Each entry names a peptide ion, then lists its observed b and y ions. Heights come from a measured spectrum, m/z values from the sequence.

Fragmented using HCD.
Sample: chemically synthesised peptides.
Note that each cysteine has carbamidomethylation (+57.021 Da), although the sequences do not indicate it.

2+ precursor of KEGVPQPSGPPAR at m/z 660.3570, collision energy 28
175.12 = 64 y1+; 258.14 = 127 b2+;
414.23 = 295 b4+; 440.26 = 30 y4+;
453.74 = 94 y9++; 639.35 = 78 b6+;
681.37 = 189 y7+; 809.43 = 22 y8+;
906.48 = 1000 y9+; 1062.57 = 119 y11+;
1191.61 = 76 y12+

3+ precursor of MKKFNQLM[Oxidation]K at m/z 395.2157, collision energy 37
147.11 = 830 y1+; 260.14 = 164 b2+;
294.15 = 1000 y2+; 325.18 = 180 b5++;
388.24 = 64 b3+; 407.23 = 472 y3+;
445.75 = 23 b7++; 462.75 = 63 y7++;
519.27 = 84 b8++; 526.80 = 29 y8++;
535.31 = 345 b4+; 649.33 = 171 y5+;
777.41 = 43 b6+; 796.40 = 182 y6+;
924.50 = 51 y7+

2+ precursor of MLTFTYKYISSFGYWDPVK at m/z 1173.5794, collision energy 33
147.11 = 183 y1+; 245.13 = 167 b2+;
246.18 = 51 y2+; 343.23 = 1000 y3+;
346.18 = 172 b3+; 458.26 = 200 y4+;
644.34 = 178 y5+; 757.36 = 52 b6+;
864.43 = 144 y7+; 1048.52 = 246 b8+;
1098.53 = 161 y9+; 1161.60 = 120 b9+;
1185.56 = 293 y10+; 1298.64 = 306 y11+;
1461.70 = 290 y12+; 1589.80 = 163 y13+

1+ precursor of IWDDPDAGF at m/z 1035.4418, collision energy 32
166.09 = 134 y1+; 223.11 = 157 y2+;
294.14 = 139 y3+; 300.17 = 299 b2+;
409.17 = 59 y4+; 415.20 = 102 b3+;
506.22 = 1000 y5+; 530.22 = 162 b4+;
621.25 = 74 y6+; 813.34 = 79 b7+

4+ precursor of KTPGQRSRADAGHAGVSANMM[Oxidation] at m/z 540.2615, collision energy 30
166.05 = 533 y1+; 297.09 = 145 y2+;
454.90 = 44 b13+++; 478.58 = 41 b14+++;
497.59 = 65 b15+++; 530.61 = 90 b16+++;
549.29 = 33 b10++; 559.62 = 83 b17+++;
583.30 = 147 b18+++; 621.32 = 1000 b19+++;
665.00 = 165 b20+++; 681.85 = 47 b13++;
795.42 = 40 b16++; 874.45 = 49 b18++;
931.47 = 147 b19++